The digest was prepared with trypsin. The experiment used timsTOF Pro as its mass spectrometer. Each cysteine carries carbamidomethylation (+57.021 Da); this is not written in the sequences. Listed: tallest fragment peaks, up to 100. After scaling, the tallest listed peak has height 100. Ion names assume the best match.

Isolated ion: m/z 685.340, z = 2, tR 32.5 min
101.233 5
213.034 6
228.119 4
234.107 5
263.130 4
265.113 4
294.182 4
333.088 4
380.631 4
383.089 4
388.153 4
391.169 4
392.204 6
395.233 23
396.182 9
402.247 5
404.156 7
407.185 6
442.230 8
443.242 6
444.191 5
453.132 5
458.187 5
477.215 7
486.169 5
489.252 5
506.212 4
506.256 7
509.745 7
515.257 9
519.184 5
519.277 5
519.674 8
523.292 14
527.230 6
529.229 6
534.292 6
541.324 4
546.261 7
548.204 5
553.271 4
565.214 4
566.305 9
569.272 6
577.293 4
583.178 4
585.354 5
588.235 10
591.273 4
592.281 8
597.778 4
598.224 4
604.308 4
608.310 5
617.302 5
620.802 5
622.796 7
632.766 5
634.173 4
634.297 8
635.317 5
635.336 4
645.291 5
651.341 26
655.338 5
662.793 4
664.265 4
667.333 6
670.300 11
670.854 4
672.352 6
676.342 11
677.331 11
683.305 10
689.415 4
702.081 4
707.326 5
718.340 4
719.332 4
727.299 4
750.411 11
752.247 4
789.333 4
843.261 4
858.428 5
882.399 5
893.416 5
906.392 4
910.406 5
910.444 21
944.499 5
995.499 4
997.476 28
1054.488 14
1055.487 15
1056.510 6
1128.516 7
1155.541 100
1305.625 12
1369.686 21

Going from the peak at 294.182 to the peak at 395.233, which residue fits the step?
The peaks are 101.051 apart, matching threonine (T) with residue mass 101.048.

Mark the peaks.
y2: 294.18
y3: 395.23
y4: 523.29
y5: 651.34
y6: 750.41
y7: 910.44
y8: 997.48
y9: 1054.49
y10: 1155.54
b7: 719.33
y4-NH3: 506.26
y7-NH3: 893.42
y10-H2O 2+: 569.27
b5-H2O: 442.23
precursor-H2O 2+: 676.34
internal GSCV: 404.16
y9 M+1: 1055.49

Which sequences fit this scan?
TITGSCVQQTFK
Confidence in the match: 0.99
Runners-up: none

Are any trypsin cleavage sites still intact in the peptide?
Count: 0.

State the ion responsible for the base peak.
The ion y10 gives the peak at m/z 1155.541; it corresponds to the last 10 residues (TGSCVQQTFK), charge 1+.